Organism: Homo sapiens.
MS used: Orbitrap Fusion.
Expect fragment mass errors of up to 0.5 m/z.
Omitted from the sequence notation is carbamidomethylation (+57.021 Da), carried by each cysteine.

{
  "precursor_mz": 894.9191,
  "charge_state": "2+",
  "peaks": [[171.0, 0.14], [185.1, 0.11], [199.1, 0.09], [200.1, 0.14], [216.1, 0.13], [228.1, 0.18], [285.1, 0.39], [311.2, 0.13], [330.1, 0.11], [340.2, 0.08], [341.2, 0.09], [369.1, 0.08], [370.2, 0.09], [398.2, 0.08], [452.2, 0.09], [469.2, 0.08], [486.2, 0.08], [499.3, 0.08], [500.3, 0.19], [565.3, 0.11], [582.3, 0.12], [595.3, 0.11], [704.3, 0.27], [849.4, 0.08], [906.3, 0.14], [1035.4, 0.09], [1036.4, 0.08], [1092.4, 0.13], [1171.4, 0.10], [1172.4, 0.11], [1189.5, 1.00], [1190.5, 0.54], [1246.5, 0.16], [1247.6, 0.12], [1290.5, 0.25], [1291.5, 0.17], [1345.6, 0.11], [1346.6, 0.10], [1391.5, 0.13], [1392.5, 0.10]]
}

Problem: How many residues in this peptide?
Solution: The peptide is 17 residues long.

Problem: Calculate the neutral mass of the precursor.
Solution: First m/z − 1.00728, then × 2: 1787.824 Da.

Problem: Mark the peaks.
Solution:
ion	m/z
y3 +ANK(+8)	340.2
y4 +C	500.3
y6 +GF	704.3
y8 +SD	906.3
y9 +E	1035.4
y10 +G	1092.4
y11 +P	1189.5
y11++	595.3
y12 +T	1290.5
y13 +T	1391.5
b2 +GL	171.0
b3 +N	285.1
b4 +L	398.2
b5 +T	499.3
y11-H2O	1171.4
y11-NH3	1172.4
b6-H2O	582.3
a4	370.2
y11 M+1	1190.5
y12 M+1	1291.5
y13 M+1	1392.5

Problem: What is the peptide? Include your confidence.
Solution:
* GLNLTTPGESDGFCANK(+8) (firm)

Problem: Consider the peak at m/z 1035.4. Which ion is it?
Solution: The ion observed at m/z 1035.4 is y9. It represents the last 9 residues (ESDGFCANK), charge 1+.

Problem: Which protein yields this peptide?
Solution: Coronin-7 (CORO7, P57737), residues 492 to 508.

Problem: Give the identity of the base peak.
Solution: The peak at m/z 1189.5 is the ion y11, which here means the last 11 residues (PGESDGFCANK), charge 1+.